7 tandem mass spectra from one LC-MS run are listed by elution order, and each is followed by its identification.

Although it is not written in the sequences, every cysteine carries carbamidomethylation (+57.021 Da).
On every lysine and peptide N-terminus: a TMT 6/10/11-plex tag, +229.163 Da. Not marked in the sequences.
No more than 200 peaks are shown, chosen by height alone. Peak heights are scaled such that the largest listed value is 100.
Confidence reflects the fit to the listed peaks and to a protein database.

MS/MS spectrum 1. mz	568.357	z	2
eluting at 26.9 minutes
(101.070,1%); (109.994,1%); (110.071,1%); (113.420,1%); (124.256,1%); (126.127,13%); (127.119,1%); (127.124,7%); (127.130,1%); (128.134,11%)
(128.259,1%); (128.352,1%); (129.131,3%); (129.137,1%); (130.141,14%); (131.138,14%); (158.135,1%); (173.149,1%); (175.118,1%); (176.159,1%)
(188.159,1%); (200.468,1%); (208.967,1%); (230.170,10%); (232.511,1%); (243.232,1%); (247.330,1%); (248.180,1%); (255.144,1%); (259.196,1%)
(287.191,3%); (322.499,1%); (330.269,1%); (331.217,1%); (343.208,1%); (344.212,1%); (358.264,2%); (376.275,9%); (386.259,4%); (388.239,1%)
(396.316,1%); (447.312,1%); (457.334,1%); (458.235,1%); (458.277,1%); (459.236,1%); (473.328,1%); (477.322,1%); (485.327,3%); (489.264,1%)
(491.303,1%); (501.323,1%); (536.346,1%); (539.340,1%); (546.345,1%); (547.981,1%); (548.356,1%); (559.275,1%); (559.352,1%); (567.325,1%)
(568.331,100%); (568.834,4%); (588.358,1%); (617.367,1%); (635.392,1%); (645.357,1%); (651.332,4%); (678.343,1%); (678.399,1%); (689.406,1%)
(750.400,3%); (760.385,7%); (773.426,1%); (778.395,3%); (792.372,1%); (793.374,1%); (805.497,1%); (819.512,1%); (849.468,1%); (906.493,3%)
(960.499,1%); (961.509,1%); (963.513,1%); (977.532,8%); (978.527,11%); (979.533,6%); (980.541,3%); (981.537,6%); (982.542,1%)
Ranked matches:
- TGISTAK	0.90
Modifications: only the fixed ones | Molecular formula: C44[13C]8H92N10[15N]2O15 | Bonds covered: 6 of 6 | From protein: Carnitine O-palmitoyltransferase 2, mitochondrial (CPT2, A0ABI7ZFI8) | Location: 463-469 | Organism: Felis catus
Ion assignments:
reporter ion: 126.127
reporter ion: 127.119
reporter ion: 127.124
reporter ion: 127.130
reporter ion: 128.134
reporter ion: 129.131
reporter ion: 129.137
reporter ion: 130.141
reporter ion: 131.138
intact tag: 230.170
b1: 331.217
y1-H2O: 358.264
y1: 376.275
b2: 388.239
y2: 447.312
a3: 473.328
b3: 501.323
y3: 548.356
precursor-H2O 2+: 559.352
b4: 588.358
y4: 635.392
b5: 689.406
y6: 805.497

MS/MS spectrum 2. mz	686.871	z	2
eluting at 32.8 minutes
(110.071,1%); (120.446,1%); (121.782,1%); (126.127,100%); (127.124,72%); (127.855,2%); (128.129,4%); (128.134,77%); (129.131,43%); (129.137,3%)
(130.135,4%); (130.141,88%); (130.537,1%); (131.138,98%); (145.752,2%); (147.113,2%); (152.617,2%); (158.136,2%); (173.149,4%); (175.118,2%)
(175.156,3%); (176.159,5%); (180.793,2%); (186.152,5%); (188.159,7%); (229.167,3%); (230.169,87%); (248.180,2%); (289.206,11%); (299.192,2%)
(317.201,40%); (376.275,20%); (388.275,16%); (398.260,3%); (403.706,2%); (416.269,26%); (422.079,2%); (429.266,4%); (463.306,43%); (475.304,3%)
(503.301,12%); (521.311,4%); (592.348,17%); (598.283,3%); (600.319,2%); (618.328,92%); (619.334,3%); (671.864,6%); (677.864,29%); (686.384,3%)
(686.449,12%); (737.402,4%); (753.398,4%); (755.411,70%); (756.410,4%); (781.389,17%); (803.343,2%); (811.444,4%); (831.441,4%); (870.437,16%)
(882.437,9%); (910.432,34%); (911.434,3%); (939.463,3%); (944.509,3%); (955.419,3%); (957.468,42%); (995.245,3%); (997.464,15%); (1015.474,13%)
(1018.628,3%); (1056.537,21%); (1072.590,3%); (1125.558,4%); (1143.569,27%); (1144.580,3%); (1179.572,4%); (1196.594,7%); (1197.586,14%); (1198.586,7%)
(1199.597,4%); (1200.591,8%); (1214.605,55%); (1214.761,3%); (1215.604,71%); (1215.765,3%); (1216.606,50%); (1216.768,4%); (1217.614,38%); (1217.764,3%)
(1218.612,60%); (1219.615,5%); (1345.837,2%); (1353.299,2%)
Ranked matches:
- SVSDYESK	0.99
Modifications: only the fixed ones | Molecular formula: C54[13C]8H99N11[15N]2O21 | Bonds covered: 7 of 7 | From protein: Protein disulfide-isomerase (P4HB, A0ABI7YP54) | Location: 266-273 | Organism: Felis catus
Ion assignments:
reporter ion: 126.127
reporter ion: 127.124
reporter ion: 128.129
reporter ion: 128.134
reporter ion: 129.131
reporter ion: 129.137
reporter ion: 130.135
reporter ion: 130.141
reporter ion: 131.138
intact tag: 230.169
a1: 289.206
b1: 317.201
y1: 376.275
a2: 388.275
b2-H2O: 398.260
b2: 416.269
y2: 463.306
a3: 475.304
b3: 503.301
y3: 592.348
b4-H2O: 600.319
b4: 618.328
b4 13C: 619.334
precursor-H2O 2+: 677.864
y4-H2O: 737.402
a5: 753.398
y4: 755.411
y4 13C: 756.410
b5: 781.389
y5: 870.437
a6: 882.437
b6: 910.432
b6 13C: 911.434
y6-H2O: 939.463
y6: 957.468
b7: 997.464
y7: 1056.537

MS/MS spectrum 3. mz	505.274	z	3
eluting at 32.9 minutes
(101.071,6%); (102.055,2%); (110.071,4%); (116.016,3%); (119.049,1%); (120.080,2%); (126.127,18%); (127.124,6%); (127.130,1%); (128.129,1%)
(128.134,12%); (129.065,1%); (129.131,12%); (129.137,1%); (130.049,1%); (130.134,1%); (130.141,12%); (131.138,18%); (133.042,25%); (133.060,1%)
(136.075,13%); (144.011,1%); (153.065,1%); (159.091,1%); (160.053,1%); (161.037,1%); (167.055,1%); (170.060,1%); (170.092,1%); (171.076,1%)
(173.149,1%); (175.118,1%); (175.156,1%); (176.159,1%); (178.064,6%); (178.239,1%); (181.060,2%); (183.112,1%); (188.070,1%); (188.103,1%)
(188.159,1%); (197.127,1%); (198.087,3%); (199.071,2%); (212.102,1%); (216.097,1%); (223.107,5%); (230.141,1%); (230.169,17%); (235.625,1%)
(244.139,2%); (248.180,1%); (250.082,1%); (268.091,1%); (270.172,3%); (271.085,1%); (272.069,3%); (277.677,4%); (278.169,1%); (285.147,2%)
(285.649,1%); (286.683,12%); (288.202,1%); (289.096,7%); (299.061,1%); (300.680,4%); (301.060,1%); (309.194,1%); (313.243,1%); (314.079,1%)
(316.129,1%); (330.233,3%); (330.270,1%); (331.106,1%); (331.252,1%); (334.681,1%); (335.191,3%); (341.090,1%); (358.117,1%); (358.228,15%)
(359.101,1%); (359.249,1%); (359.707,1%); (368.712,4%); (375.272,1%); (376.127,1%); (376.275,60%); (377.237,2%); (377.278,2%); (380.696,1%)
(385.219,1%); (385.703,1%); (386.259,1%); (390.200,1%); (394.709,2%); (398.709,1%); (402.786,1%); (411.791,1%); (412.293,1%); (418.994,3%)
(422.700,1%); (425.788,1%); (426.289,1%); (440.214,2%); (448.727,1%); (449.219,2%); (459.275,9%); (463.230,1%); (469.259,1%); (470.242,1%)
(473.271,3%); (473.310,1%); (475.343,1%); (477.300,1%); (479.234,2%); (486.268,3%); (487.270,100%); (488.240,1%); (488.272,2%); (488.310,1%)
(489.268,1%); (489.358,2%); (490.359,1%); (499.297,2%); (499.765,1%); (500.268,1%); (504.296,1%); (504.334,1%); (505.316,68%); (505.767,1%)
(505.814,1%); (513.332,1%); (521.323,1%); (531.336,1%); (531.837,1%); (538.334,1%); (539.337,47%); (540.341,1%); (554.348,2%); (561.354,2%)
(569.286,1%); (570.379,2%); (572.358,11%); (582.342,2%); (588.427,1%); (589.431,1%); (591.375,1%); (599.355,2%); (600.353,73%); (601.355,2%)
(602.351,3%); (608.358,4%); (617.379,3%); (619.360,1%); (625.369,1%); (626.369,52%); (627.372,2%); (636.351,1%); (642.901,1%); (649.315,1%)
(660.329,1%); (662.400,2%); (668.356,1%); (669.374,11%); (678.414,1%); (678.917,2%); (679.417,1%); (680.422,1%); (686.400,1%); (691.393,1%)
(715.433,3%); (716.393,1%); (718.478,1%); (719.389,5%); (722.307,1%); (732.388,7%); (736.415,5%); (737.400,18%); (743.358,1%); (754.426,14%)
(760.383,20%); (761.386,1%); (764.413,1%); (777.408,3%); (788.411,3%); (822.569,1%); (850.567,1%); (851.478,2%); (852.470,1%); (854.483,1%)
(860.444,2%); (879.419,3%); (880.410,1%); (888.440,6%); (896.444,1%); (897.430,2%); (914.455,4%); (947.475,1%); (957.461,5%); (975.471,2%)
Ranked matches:
- QEICQSYK	0.99
Modifications: only the fixed ones | Molecular formula: C60[13C]8H110N14[15N]2O20S | Bonds covered: 7 of 7 | From protein: Annexin (ANXA6, A0ABI7Y8N5) | Location: 123-130 | Organism: Felis catus
Ion assignments:
Q immonium: 101.071
E immonium: 102.055
reporter ion: 126.127
reporter ion: 127.124
reporter ion: 127.130
reporter ion: 128.129
reporter ion: 128.134
reporter ion: 129.131
reporter ion: 129.137
reporter ion: 130.134
reporter ion: 130.141
reporter ion: 131.138
C(cam) immonium: 133.042
Y immonium: 136.075
int. QS-CO: 188.103
int. QS-H2O: 198.087
int. QS: 216.097
intact tag: 230.169
y2 2+: 270.172
int. CQ: 289.096
a1: 330.233
int. CQS-H2O: 358.117
b1: 358.228
y1-NH3: 359.249
y4-H2O 2+: 368.712
int. CQS: 376.127
y1: 376.275
y1 13C: 377.278
y5-H2O 2+: 448.727
y5-NH3 2+: 449.219
a2: 459.275
b2-H2O: 469.259
b2-NH3: 470.242
b2: 487.270
b2 13C: 488.272
y2-H2O: 521.323
y2: 539.337
y2 13C: 540.341
a3: 572.358
b3-H2O: 582.342
b3: 600.353
b3 13C: 601.355
y3-H2O: 608.358
y3: 626.369
y3 13C: 627.372
a4: 732.388
y4-H2O: 736.415
y4-NH3: 737.400
b4-NH3: 743.358
y4: 754.426
b4: 760.383
b4 13C: 761.386
a5: 860.444
b5: 888.440
y5-H2O: 896.444
y5-NH3: 897.430
y5: 914.455
a6: 947.475
b6-H2O: 957.461
b6: 975.471

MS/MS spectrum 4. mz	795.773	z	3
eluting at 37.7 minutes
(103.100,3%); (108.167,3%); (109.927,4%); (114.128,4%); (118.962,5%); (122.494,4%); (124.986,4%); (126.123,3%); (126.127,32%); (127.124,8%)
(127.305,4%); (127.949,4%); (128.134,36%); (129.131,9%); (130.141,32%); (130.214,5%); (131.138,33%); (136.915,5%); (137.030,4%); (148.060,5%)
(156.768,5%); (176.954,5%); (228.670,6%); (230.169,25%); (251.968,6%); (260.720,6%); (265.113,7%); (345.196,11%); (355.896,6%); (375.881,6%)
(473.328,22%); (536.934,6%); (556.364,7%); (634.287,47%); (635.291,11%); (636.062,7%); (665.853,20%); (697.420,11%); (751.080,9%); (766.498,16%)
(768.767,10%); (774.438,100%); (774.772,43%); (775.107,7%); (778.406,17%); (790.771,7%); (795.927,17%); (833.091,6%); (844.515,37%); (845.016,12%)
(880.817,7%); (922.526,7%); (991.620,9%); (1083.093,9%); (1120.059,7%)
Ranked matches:
- DSSDPGQGKPQPLM(+15.99)PK	0.90
Modifications: oxidation on M14 | Molecular formula: C95[13C]12H176N23[15N]3O32S | Bonds covered: 5 of 15 | From protein: Ladinin 1 (LAD1, A0ABI7W7V4) | Location: 114-129 | Organism: Felis catus
Ion assignments:
reporter ion: 126.123
reporter ion: 126.127
reporter ion: 127.124
reporter ion: 128.134
reporter ion: 129.131
reporter ion: 130.141
reporter ion: 131.138
intact tag: 230.169
b1: 345.196
y2: 473.328
y3-CH4SO: 556.364
b4: 634.287
b4 13C: 635.291
b9 2+: 665.853
int. PGQGK: 697.420
y5-CH4SO: 766.498
precursor-CH4SO 3+: 774.438
precursor-CH4SO 3+ 13C: 774.772
precursor-CH4SO 3+ 13C2: 775.107
b11 2+: 778.406

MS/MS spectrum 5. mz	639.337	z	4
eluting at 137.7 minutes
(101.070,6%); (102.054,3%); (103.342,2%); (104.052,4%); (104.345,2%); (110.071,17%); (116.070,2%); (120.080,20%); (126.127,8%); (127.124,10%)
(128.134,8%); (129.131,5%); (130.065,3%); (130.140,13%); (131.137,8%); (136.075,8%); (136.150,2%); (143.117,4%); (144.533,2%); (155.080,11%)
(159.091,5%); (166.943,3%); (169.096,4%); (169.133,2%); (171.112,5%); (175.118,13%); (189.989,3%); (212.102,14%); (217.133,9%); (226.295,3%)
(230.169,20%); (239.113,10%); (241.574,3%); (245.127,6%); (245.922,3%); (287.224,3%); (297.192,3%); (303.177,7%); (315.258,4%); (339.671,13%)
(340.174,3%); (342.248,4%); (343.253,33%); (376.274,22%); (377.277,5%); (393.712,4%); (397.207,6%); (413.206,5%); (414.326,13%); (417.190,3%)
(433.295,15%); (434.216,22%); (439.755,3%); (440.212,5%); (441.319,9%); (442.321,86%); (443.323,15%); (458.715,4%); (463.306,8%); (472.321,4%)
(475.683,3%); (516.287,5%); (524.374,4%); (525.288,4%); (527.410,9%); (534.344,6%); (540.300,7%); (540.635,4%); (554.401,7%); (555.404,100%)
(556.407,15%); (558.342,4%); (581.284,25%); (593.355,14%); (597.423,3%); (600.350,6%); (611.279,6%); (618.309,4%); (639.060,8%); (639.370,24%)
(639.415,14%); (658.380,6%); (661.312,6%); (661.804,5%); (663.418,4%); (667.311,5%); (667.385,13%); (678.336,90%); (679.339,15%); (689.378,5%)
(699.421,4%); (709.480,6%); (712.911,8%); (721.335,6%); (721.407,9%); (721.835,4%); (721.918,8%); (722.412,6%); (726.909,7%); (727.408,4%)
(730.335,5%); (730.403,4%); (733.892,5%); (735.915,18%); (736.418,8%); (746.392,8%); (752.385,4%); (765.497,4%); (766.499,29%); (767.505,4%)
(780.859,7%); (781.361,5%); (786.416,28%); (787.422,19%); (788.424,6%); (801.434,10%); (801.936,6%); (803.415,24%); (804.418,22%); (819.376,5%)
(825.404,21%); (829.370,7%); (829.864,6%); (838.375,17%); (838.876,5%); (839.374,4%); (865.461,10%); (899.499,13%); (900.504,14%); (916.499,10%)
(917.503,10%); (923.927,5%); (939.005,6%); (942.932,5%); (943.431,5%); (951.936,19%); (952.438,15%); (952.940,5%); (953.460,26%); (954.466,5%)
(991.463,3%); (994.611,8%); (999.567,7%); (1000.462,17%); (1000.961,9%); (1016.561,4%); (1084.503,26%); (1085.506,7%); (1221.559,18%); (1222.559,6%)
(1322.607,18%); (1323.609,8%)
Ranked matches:
- LVLPGGIDTHTHMQFPFMGAR	0.99
Modifications: only the fixed ones | Molecular formula: C113[13C]4H181N30[15N]O29S2 | Bonds covered: 19 of 20 | From protein: Amidohydrolase-related domain-containing protein (DPYS, A0ABI7YJM2) | Location: 58-78 | Organism: Felis catus
Ion assignments:
Q immonium: 101.070
M immonium: 104.052
H immonium: 110.071
F immonium: 120.080
reporter ion: 126.127
reporter ion: 127.124
reporter ion: 128.134
reporter ion: 129.131
reporter ion: 130.140
reporter ion: 131.137
int. GI-CO: 143.117
int. PG: 155.080
int. GI: 171.112
y1: 175.118
int. PGG: 212.102
int. FP-CO: 217.133
intact tag: 230.169
int. TH: 239.113
int. FP: 245.127
y3: 303.177
a1: 315.258
y6 2+: 339.671
y6 2+ 13C: 340.174
b1: 343.253
y7 2+: 413.206
a2: 414.326
y4-NH3: 417.190
y4: 434.216
int. PGGID: 440.212
b2: 442.321
b2 13C: 443.323
a3: 527.410
b3: 555.404
b3 13C: 556.407
y5: 581.284
y10 2+: 611.279
b11-H2O 2+: 658.380
y6-NH3: 661.312
y11 2+: 661.804
y18 3+: 667.311
b11 2+: 667.385
y6: 678.336
y6 13C: 679.339
b5: 709.480
y12-H2O 2+: 721.335
y12-H2O 2+ 13C: 721.835
b12-H2O 2+: 726.909
b12-H2O 2+ 13C: 727.408
y12 2+: 730.335
b12 2+: 735.915
b12 2+ 13C: 736.418
b6: 766.499
b6 13C: 767.505
y13 2+: 780.859
y13 2+ 13C: 781.361
b13 2+: 801.434
b13 2+ 13C: 801.936
y7: 825.404
y14-H2O 2+: 829.370
y14-H2O 2+ 13C: 829.864
y14 2+: 838.375
y14 2+ 13C: 838.876
y14 2+ 13C2: 839.374
b14 2+: 865.461
b15 2+: 939.005
y17-H2O 2+: 942.932
y17-H2O 2+ 13C: 943.431
y17 2+: 951.936
y17 2+ 13C: 952.438
y17 2+ 13C2: 952.940
y8: 953.460
y8 13C: 954.466
y18-H2O 2+: 991.463
b8: 994.611
y18 2+: 1000.462
y18 2+ 13C: 1000.961
y9: 1084.503
y9 13C: 1085.506
y10: 1221.559
y10 13C: 1222.559
y11: 1322.607
y11 13C: 1323.609

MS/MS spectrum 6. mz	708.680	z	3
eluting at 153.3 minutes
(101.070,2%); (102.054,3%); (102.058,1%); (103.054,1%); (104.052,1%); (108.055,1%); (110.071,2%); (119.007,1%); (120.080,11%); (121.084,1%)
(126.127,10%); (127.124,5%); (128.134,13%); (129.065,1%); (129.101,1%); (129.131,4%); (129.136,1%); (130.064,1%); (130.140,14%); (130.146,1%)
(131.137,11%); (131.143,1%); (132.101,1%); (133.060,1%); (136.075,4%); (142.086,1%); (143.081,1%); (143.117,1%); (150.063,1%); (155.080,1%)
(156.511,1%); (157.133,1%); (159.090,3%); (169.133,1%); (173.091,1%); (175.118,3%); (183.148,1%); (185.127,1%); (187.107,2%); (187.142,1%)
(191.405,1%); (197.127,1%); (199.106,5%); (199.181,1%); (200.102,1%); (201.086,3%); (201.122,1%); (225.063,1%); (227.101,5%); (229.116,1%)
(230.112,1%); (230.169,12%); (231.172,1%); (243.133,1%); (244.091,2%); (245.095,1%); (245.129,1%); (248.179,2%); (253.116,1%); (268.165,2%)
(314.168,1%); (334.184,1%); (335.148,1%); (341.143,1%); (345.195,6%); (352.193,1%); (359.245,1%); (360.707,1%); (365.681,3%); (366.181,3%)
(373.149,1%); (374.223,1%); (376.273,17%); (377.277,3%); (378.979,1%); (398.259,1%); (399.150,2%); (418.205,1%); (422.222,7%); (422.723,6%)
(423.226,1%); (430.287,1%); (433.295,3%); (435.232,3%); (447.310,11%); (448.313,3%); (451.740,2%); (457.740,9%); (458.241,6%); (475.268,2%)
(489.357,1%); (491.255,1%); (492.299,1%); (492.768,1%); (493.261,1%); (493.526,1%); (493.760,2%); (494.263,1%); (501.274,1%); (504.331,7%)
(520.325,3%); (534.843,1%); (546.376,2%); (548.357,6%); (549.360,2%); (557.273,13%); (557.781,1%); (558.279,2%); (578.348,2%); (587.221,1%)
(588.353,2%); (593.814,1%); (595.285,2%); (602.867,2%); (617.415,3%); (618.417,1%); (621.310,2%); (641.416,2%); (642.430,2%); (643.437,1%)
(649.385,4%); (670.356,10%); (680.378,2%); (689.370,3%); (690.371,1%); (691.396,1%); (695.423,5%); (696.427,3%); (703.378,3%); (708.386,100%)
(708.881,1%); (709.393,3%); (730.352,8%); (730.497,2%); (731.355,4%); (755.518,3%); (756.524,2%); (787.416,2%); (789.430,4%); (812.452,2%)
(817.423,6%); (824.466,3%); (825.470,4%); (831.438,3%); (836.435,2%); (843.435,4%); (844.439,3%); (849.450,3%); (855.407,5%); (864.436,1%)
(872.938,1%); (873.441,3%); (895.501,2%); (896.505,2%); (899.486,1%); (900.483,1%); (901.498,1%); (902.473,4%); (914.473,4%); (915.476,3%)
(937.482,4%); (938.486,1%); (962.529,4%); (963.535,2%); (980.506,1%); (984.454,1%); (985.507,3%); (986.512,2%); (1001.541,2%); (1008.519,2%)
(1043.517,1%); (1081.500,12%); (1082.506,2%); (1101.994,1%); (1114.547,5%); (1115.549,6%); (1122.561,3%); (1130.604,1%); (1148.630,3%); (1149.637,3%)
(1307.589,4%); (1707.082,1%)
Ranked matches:
- DPDIFPEPESFWPYR	0.99
Modifications: only the fixed ones | Molecular formula: C99[13C]4H139N20[15N]O28 | Bonds covered: 11 of 14 | From protein: Cytochrome P450 family 27 subfamily A member 1 (CYP27A1, A0ABI7YWZ8) | Location: 438-452 | Organism: Felis catus
Ion assignments:
E immonium: 102.054
F immonium: 120.080
F immonium 13C: 121.084
reporter ion: 126.127
reporter ion: 127.124
reporter ion: 128.134
reporter ion: 129.131
reporter ion: 129.136
reporter ion: 130.140
reporter ion: 130.146
reporter ion: 131.137
reporter ion: 131.143
Y immonium: 136.075
W immonium: 159.090
y1: 175.118
intact tag: 230.169
intact tag 13C: 231.172
b1: 345.195
y3-NH3: 418.205
y3: 435.232
b3: 557.273
b3 13C: 558.279
y4: 621.310
b4: 670.356
a5: 789.430
b5: 817.423
y6: 855.407
b6: 914.473
b6 13C: 915.476
y7: 984.454
b7: 1043.517
y8: 1081.500
y8 13C: 1082.506
b8-H2O: 1122.561
y10: 1307.589

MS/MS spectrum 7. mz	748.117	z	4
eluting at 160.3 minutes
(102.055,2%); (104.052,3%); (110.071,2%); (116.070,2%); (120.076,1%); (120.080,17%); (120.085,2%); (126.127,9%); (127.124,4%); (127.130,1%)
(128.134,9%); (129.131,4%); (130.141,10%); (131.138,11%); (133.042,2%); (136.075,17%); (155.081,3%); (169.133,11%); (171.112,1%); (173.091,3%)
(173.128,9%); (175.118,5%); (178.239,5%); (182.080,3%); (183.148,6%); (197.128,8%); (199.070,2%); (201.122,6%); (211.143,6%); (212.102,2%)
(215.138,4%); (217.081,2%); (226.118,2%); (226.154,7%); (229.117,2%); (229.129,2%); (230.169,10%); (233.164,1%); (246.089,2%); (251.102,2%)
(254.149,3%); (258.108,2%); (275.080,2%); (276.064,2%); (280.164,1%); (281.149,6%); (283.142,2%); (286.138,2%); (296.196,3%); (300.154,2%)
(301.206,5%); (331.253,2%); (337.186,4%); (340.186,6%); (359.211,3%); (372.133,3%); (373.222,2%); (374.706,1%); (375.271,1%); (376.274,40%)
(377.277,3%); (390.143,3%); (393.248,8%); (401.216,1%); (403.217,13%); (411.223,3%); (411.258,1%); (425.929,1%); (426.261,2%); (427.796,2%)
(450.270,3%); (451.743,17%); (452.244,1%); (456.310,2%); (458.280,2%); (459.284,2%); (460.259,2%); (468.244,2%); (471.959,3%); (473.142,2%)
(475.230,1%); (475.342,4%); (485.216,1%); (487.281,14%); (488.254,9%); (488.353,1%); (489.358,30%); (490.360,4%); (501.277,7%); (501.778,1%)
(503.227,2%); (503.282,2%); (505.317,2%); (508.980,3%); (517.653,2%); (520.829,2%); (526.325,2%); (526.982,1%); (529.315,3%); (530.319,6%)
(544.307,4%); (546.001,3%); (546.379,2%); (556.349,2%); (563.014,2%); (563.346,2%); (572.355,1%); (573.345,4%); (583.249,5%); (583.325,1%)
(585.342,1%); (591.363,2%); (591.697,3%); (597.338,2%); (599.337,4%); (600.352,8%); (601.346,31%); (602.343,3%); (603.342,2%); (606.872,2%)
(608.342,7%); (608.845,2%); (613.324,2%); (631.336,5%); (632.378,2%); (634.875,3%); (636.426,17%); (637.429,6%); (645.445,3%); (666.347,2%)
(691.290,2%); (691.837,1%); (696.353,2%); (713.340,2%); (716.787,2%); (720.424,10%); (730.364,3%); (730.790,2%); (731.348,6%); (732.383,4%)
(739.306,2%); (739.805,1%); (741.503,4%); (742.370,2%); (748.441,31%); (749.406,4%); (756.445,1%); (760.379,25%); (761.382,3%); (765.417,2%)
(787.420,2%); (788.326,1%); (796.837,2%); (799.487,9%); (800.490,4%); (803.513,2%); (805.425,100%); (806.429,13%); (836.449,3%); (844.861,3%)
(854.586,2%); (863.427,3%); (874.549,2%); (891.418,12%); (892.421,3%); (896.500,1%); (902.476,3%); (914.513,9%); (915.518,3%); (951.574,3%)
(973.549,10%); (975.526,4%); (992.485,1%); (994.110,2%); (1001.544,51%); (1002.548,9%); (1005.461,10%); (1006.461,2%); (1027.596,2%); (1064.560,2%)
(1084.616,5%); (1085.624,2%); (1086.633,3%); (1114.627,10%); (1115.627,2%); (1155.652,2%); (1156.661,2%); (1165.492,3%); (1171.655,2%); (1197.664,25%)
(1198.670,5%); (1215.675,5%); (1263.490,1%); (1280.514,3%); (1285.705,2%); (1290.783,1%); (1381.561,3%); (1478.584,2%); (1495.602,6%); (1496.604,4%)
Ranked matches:
- AWGSEMNCDTNPLEAGLDYFIK	0.99
Modifications: only the fixed ones | Molecular formula: C127[13C]8H203N29[15N]2O41S2 | Bonds covered: 19 of 21 | From protein: Dimethylglycine dehydrogenase (DMGDH, A0ABI7YBQ1) | Location: 724-745 | Organism: Felis catus
Ion assignments:
E immonium: 102.055
M immonium: 104.052
F immonium: 120.080
reporter ion: 126.127
reporter ion: 127.124
reporter ion: 127.130
reporter ion: 128.134
reporter ion: 129.131
reporter ion: 130.141
reporter ion: 131.138
C(cam) immonium: 133.042
Y immonium: 136.075
intact tag: 230.169
int. EAG: 258.108
int. GLD: 286.138
b1: 301.206
int. PLE: 340.186
y1: 376.274
y1 13C: 377.277
int. PLEA: 411.223
int. PLEAG: 468.244
b2: 487.281
y2: 489.358
y2 13C: 490.360
b3: 544.307
a4: 603.342
b4-H2O: 613.324
b4: 631.336
y3: 636.426
y3 13C: 637.429
a5: 732.383
b5-H2O: 742.370
b5: 760.379
b5 13C: 761.382
y4: 799.487
y4 13C: 800.490
a6: 863.427
b6: 891.418
b6 13C: 892.421
y5-H2O: 896.500
y5: 914.513
y5 13C: 915.518
b7: 1005.461
b7 13C: 1006.461
y6: 1027.596
y7: 1084.616
y7 13C: 1085.624
y8: 1155.652
y8 13C: 1156.661
b8: 1165.492
b9-NH3: 1263.490
b9: 1280.514
b10: 1381.561
b11-NH3: 1478.584
b11: 1495.602
b11 13C: 1496.604

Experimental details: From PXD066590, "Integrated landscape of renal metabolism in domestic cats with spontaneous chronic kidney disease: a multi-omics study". The sample material stems from Felis catus. Conditions of this sample: material: kidney cortex. Proteins were proteolysed with trypsin. For these measurements the instrument was Orbitrap Fusion Lumos.